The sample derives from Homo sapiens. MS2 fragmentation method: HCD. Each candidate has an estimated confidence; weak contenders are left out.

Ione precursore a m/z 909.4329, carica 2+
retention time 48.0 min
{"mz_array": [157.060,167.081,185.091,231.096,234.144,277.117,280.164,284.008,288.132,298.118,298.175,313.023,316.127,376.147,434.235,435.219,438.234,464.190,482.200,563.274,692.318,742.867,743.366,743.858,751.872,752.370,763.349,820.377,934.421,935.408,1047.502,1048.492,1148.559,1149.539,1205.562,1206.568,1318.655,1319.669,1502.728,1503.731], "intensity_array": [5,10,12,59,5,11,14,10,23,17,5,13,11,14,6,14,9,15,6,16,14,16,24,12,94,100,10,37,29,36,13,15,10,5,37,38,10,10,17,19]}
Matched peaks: 167.081: int. PS-H2O, 185.091: int. PS, 234.144: y2, 280.164: int. PSL-H2O, 288.132: a2, 298.118: b2-H2O, 298.175: int. PSL, 316.127: b2, 435.219: y4, 482.200: b4-H2O, 563.274: y6, 692.318: y7, 742.867: y16-H2O^2+, 743.366: y16-NH3^2+, 751.872: y16^2+, 752.370: y16^2+ iso1, 763.349: y8, 820.377: y9, 934.421: y10, 1047.502: y11, 1148.559: y12, 1205.562: y13, 1206.568: y13 iso1, 1318.655: y14, 1319.669: y14 iso1, 1502.728: y16, 1503.731: y16 iso1
Rank 1: Q[Deamidated]WPSLGTLNGAEGASNSK 0.98
Modifications: deamidation on Q1 | Elemental formula: C77H120N22O29 | Monoisotopic mass: 1816.8592 Da | Precursor mass error: -4.3 ppm | Bond coverage: 12 of 17 | Protein: RUN domain-containing protein 3A (RUNDC3A, Q59EK9) | Precursor neutral mass: 1816.851 Da | Order not shown by the fragments: Q1-W2, P3-S4, G13-A14, S15-N16, S17-K18